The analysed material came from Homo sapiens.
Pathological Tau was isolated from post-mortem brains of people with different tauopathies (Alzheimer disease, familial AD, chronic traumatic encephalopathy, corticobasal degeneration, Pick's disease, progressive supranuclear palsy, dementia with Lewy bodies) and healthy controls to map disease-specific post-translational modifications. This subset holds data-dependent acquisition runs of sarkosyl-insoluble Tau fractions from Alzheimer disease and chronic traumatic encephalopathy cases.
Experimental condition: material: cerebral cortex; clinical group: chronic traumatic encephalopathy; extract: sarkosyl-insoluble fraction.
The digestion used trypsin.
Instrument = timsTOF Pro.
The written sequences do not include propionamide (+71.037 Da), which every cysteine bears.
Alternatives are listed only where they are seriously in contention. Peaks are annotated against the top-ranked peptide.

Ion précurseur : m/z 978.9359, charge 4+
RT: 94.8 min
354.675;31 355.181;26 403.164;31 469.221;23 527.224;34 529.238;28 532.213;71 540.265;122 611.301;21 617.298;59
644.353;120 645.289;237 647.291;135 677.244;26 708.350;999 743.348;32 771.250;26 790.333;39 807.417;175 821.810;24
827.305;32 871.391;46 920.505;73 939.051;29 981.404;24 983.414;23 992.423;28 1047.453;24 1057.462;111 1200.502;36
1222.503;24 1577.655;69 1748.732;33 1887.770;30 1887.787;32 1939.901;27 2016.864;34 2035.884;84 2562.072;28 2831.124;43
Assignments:
708.35: y6
645.29: b5
807.42: y7
540.27: y4
644.35: y6-CH4SO
1057.46: b8
920.51: y8
532.21: b4
1577.66: b13
617.30: a5
871.39: b7
2016.86: y18-H2O
527.22: internal-PEWN
354.68: y6++
403.16: b3
469.22: y3
611.30: y5
Assignment: CVEELPEWNFDGSSTLQSEGSNSDM(ox)YLVPAAM(ox)FR
Confidence: 90%
Runners-up: none found
Modifications: oxidation on M25 and oxidation on M32
Calculated mass: 3911.6965 Da
Precursor error: +4.6 ppm
Intensity explained: 73%
Backbone bonds with an ion: 12 of 33
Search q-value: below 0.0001
From protein: Glutamine synthetase (GLUL, P15104)
Residues: 53-86
Organism: Homo sapiens
Observed mass: 3911.714 Da